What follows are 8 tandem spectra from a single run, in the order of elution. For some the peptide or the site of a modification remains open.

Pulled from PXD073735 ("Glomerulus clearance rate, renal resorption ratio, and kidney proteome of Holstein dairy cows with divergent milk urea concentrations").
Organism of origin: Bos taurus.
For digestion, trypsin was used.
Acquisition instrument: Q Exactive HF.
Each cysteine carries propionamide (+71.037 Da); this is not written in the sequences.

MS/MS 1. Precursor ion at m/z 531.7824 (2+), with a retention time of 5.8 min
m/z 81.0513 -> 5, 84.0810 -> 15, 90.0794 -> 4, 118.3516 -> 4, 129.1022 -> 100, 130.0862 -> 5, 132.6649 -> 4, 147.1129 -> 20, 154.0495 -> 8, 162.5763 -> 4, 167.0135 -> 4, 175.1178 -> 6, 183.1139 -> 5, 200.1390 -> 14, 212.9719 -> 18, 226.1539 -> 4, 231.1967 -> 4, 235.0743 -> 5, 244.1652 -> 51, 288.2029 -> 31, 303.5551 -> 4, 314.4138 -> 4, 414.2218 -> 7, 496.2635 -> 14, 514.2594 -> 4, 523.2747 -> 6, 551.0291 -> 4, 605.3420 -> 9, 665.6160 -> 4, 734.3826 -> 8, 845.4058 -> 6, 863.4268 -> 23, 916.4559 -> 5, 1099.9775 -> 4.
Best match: not identified

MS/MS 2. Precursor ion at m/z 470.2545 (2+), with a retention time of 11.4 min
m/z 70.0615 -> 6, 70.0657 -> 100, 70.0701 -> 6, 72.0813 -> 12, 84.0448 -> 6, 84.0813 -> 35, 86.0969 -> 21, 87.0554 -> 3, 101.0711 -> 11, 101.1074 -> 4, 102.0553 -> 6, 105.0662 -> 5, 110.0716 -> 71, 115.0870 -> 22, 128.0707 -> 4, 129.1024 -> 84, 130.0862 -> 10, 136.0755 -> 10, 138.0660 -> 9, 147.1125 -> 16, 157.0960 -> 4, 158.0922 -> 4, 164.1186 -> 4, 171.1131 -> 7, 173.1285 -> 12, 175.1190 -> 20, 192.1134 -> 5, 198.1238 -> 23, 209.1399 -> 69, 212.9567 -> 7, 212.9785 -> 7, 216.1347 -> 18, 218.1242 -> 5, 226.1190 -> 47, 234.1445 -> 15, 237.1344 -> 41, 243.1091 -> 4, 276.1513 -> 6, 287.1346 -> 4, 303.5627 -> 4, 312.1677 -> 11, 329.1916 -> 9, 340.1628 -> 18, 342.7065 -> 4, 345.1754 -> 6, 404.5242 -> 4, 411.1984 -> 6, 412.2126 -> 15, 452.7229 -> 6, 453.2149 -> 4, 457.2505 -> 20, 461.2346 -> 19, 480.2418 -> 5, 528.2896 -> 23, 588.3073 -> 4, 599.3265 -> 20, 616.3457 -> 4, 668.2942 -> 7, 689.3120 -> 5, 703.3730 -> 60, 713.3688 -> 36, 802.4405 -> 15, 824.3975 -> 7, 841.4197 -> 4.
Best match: HVSAQLER
Confidence: 0.70
Peak identities:
  110.0716 Imm-H
  209.1399 a2
  703.3730 y6
  237.1344 b2
  86.0969 Imm-L/I
  175.1190 y1
  802.4405 y7
  72.0813 Imm-V
  101.0711 Imm-Q
  102.0553 Imm-E
  84.0448 Imm-E-H2O
  287.1346 y2-NH3
  616.3457 y5
  158.0922 y1-NH3

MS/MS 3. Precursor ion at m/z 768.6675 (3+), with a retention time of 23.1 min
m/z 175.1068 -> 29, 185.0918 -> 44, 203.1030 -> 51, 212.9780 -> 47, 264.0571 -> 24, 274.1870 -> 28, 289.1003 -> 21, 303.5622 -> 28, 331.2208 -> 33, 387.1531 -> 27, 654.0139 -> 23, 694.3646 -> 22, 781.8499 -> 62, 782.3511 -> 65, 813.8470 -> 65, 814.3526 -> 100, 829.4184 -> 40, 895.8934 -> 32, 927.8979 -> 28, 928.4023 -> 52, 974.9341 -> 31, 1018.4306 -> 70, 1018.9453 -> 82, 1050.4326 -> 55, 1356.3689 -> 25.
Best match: unidentified

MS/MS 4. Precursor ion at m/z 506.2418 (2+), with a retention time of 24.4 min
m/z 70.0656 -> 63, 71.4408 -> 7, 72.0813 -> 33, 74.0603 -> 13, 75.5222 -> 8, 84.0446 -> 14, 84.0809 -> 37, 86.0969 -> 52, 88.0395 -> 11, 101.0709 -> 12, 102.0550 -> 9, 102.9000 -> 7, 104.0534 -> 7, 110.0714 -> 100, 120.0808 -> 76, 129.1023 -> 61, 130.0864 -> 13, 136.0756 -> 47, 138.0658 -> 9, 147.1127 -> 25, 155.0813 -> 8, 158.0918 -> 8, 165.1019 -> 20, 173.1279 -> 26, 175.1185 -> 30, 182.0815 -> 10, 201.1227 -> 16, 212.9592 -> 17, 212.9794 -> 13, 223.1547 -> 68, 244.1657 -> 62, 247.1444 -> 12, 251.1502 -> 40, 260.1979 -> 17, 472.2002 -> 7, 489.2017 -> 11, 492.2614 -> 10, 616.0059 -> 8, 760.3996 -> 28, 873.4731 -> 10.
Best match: none found

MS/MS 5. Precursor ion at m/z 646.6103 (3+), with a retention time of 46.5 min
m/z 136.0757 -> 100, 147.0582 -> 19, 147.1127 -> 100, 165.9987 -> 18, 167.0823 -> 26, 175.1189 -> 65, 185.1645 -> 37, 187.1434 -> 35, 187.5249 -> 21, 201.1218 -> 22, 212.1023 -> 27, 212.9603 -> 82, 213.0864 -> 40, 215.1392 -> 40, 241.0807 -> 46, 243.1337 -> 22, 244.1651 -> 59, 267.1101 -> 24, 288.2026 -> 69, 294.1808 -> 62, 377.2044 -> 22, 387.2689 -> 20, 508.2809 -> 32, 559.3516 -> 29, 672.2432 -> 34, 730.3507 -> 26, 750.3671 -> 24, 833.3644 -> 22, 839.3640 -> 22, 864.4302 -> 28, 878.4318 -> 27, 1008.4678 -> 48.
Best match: none found

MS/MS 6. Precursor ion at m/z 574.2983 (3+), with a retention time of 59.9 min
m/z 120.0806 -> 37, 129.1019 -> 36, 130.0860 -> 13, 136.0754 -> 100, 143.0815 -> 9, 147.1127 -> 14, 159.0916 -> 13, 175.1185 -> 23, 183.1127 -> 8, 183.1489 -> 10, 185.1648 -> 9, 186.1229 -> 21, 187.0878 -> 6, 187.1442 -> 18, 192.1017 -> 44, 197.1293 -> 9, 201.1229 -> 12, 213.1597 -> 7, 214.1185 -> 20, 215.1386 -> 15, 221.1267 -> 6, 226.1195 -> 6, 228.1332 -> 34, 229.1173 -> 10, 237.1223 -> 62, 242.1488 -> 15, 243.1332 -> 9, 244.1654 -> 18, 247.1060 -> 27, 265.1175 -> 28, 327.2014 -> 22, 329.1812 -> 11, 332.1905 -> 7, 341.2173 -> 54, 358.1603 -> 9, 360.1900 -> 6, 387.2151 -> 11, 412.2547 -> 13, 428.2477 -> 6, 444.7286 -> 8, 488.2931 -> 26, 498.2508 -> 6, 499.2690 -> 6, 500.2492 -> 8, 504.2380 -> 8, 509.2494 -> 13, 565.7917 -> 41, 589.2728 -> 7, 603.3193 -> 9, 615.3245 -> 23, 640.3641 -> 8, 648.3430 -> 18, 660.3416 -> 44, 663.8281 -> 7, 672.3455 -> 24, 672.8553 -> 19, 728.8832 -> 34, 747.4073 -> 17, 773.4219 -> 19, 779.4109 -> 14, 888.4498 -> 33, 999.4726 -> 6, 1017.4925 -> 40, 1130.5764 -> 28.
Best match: no reliable match
Part of the spectrum fits: AAVAWEAGKPLSIEEVEVAPPK [z=4] - b2 143.0815, y1 147.1127, b3 242.1488, y2 244.1654, y3 341.2173, y4 412.2547, b5 499.2690, y6 640.3641

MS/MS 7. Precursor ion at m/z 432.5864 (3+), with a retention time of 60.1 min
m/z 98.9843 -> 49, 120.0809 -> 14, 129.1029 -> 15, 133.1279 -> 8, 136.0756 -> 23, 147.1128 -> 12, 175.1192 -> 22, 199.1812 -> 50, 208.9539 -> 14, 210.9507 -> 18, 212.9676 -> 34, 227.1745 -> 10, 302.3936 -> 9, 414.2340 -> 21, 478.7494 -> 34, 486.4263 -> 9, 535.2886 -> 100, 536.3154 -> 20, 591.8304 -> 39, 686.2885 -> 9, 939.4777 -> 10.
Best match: no peptide assigned

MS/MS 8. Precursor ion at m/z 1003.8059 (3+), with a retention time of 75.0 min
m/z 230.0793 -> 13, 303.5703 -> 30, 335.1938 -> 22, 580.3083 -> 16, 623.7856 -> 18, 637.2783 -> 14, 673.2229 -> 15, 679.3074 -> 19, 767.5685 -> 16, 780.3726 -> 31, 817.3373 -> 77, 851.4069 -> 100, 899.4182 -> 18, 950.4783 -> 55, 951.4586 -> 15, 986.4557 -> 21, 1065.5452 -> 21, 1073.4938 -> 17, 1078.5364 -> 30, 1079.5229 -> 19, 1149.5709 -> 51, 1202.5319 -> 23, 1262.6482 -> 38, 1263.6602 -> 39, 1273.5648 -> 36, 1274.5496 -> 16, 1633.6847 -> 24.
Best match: no peptide assigned